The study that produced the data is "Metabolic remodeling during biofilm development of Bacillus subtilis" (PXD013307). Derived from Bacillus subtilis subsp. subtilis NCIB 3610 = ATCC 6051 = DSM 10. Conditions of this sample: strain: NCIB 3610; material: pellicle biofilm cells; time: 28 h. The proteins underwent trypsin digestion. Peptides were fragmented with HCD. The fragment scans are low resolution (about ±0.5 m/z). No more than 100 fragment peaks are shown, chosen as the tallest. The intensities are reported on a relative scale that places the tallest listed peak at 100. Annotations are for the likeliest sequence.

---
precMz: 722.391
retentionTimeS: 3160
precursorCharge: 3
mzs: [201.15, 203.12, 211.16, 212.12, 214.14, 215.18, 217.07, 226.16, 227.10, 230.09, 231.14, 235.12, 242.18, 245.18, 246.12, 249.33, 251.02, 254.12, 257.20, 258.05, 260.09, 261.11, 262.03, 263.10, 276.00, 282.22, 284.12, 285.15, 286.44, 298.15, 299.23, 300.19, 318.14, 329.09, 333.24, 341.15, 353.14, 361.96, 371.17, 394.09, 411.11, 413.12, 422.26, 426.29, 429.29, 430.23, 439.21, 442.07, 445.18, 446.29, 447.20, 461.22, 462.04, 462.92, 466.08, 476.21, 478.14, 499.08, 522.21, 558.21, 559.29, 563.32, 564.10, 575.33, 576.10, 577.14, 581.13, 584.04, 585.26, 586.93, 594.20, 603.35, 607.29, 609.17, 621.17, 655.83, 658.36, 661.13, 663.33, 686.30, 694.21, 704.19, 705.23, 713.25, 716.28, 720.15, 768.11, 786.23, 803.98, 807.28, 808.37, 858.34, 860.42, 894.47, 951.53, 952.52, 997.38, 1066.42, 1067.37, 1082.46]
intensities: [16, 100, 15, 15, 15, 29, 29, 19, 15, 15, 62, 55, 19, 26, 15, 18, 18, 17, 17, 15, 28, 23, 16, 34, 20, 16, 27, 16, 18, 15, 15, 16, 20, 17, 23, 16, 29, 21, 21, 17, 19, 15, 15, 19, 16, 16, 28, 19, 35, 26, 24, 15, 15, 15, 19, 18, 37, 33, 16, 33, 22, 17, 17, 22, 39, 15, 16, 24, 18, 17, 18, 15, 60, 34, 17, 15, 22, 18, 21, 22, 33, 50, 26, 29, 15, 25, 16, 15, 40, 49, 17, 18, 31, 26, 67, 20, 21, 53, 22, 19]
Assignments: 260.09 is y2; 445.18 is y5; 603.35 is y7; 663.33 is y13++; 720.15 is y14++; 803.98 is y16++; 860.42 is y17++; 215.18 is b2
Best match: TIAC[+57.0215]LPAITGQWLHTGGGAIK [90%]
Molecular formula: C97H157N27O27S | Intensity explained: 9% | Bond coverage: 8 of 20 | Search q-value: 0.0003 | From protein: Probable oxidoreductase YoaE (yoaE, C0SP82) | Position in protein: 316-336 | Residues whose order the peaks leave open: T1-I2, A3-C4, P6-A7, T9-H14, T15-G16, G17-A19, I20-K21